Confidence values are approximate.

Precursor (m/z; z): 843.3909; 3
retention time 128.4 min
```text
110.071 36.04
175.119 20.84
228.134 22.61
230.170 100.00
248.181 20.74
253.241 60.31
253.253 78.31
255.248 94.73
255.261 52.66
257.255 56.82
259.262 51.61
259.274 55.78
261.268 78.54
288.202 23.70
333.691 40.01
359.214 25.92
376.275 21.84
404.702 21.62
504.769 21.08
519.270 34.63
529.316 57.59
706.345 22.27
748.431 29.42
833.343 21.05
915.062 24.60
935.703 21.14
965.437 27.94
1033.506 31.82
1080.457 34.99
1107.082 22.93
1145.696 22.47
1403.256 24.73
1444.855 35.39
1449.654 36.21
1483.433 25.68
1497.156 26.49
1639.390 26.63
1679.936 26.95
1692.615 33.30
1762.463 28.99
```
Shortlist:
  [+229.1629]-EGIC[+57.0215]GSC[+57.0215]SMNIGGENTLAC[+57.0215]LR (90%)
Mass error: +0.7 ppm
Matched intensity: 22%
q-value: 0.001
Source protein: Succinate dehydrogenase [ubiquinone] iron-sulfur subunit, mitochondrial (MGAL_10B013957, A0A8B6BH70)
Location: 93-113
Fragment annotation: 175.119 [y1] | 230.170 [intact tag] | 288.202 [y2] | 359.214 [b1] | 519.270 [y4] | 529.316 [b3] | 1033.506 [y9] | 1080.457 [b8]

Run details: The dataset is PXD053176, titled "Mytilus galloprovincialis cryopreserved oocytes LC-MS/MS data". Taxon: Mytilus galloprovincialis. Recorded for this sample: material: oocytes; multiplexed conditions: seawater control, DMSO 1.5 M, ethylene glycol 1.5 M, each cryoprotectant with flash freezing or monitored slow freezing; fraction: 4. Protein digestion was performed with trypsin. The experiment used LTQ Orbitrap Elite as its mass spectrometer.